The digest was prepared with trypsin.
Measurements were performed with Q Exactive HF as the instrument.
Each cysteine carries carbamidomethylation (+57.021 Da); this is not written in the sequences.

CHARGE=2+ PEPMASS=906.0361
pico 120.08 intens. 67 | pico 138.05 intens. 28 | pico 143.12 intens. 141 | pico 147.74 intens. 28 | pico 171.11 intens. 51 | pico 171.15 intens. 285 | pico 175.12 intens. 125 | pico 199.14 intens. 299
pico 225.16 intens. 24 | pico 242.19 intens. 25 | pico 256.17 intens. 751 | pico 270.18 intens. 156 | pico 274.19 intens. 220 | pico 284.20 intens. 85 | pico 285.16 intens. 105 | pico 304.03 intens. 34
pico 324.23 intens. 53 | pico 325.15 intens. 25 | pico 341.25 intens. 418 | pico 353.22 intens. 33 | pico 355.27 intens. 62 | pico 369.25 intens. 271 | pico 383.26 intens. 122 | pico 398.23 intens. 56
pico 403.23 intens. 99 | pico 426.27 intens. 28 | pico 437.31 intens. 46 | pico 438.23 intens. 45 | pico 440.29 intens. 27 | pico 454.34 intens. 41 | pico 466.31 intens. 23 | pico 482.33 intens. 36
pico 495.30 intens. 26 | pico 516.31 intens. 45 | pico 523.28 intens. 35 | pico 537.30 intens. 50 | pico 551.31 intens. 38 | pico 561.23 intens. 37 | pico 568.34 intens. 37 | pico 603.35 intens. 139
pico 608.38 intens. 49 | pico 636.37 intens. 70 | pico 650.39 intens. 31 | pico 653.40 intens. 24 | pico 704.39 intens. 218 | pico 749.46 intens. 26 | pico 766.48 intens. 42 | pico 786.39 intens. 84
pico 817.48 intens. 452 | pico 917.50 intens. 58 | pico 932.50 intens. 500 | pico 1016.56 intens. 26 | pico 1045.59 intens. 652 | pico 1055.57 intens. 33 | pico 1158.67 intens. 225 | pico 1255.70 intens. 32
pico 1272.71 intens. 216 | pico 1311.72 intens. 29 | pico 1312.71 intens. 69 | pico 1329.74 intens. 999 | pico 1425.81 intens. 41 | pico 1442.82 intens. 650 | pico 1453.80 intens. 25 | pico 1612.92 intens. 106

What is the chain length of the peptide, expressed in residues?
17 amino acid residues.

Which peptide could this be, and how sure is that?
VVGIIGNLLDLTSIEVR [99%]

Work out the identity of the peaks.
ion	m/z
y12	1329.74
b3	256.17
y9	1045.59
y13	1442.82
y8	932.50
y7	817.48
a4	341.25
b2	199.14
a2	171.15
b4	369.25
y10	1158.67
y2	274.19
y6	704.39
y11	1272.71
int. VGI	270.18
int. GI-CO	143.12
y5	603.35
y1	175.12
int. VGII	383.26
y15	1612.92
int. IGN	285.16
y3	403.23
int. GII	284.20
b7-NH3	636.37
y12-NH3	1312.71
int. GI	171.11
y4	516.31
b8	766.48
a5	454.34
b5	482.33
y11-NH3	1255.70
y12-H2O	1311.72
b8-NH3	749.46
b7	653.40